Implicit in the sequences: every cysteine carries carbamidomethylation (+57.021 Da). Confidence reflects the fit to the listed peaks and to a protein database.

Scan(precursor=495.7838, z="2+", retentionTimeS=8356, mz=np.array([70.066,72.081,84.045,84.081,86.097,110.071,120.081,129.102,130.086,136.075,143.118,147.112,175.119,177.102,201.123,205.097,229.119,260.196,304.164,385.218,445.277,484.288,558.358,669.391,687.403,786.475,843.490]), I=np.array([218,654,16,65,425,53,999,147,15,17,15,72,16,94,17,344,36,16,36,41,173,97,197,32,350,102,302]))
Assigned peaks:
ion	m/z
y1 +K	147.112
y2 +L	260.196
y5 +GGA	445.277
y6 +L	558.358
y7 +E	687.403
y8 +V	786.475
y9 +G	843.490
b2 +FG	205.097
b3 +V	304.164
y1-H2O	129.102
y1-NH3	130.086
y7-H2O	669.391
a2	177.102
int VE-CO	201.123
int VE	229.119
Imm-V	72.081
Imm-E-H2O	84.045
Imm-K-NH3	84.081
Imm-L/I	86.097
Imm-F	120.081
Likeliest peptide: FGVELGGALK (confidence 0.99)
PTMs: none | Chemical formula: C46H75N11O13 | Theoretical neutral mass: 989.5546 Da | Error: -1.5 ppm | Intensity explained: 90% | Bond coverage: 7 of 9 | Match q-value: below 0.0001 | From protein: Glycerol-3-phosphate dehydrogenase [NAD(P)+] (gpsA, Q88FC9) | Protein positions: 182-191 | Protein's organism: Pseudomonas putida

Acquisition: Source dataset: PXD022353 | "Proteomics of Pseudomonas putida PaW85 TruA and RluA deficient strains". Source organism: Pseudomonas putida KT2440. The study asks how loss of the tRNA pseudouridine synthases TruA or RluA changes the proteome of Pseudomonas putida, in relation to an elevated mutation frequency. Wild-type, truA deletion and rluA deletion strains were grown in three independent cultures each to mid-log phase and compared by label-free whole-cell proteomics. Digested with trypsin. Source instrument: LTQ Orbitrap XL.